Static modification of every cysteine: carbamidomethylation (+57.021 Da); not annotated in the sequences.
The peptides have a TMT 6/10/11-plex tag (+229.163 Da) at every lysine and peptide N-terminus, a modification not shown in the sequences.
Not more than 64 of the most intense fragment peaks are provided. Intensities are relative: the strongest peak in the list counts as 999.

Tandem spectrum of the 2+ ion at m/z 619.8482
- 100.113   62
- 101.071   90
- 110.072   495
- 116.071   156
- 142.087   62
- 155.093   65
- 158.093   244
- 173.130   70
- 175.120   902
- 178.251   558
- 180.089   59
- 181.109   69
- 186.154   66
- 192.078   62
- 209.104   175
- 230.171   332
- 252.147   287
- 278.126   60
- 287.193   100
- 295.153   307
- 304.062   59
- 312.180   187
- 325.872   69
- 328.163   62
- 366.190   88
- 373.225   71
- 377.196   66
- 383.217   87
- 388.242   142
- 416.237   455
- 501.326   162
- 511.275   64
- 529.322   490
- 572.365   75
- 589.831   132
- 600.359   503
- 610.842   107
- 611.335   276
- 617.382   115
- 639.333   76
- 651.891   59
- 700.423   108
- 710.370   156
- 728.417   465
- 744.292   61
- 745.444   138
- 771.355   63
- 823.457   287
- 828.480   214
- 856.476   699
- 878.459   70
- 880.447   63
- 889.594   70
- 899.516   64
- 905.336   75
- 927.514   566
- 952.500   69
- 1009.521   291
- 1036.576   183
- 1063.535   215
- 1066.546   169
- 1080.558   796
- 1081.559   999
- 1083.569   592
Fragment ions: {"175.12": "y1", "312.18": "y2", "383.22": "y3", "511.28": "y4", "639.33": "y5", "710.37": "y6", "823.46": "y7", "952.50": "y8", "287.19": "b1", "416.24": "b2", "529.32": "b3", "600.36": "b4", "728.42": "b5", "856.48": "b6", "927.51": "b7", "158.09": "y1-NH3", "295.15": "y2-NH3", "366.19": "y3-NH3", "388.24": "a2", "501.33": "a3", "572.37": "a4", "700.42": "a5", "828.48": "a6", "899.52": "a7", "610.84": "parent-H2O(2+)", "611.34": "parent-NH3(2+)", "181.11": "int. AH-CO", "209.10": "int. AH", "328.16": "int. AQQ", "101.07": "imm(Q)", "110.07": "imm(H)", "230.17": "tag ion"}
Peptide candidates:
- GELAQQAHR (0.99)
Calculated monoisotopic mass: 1237.6730 Da | Precursor mass error: +7.1 ppm | Protein: Polynucleotide adenylyltransferase region (Dhaf_3428, B8FPL4) | Location: 295-303 | Species: Desulfitobacterium hafniense | Stretches of unproven order: none

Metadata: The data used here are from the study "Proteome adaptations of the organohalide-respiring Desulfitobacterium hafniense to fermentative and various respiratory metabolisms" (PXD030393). Species: Desulfitobacterium hafniense DCB-2. Protease for the digest: trypsin. These are HCD spectra acquired on Orbitrap Fusion Lumos.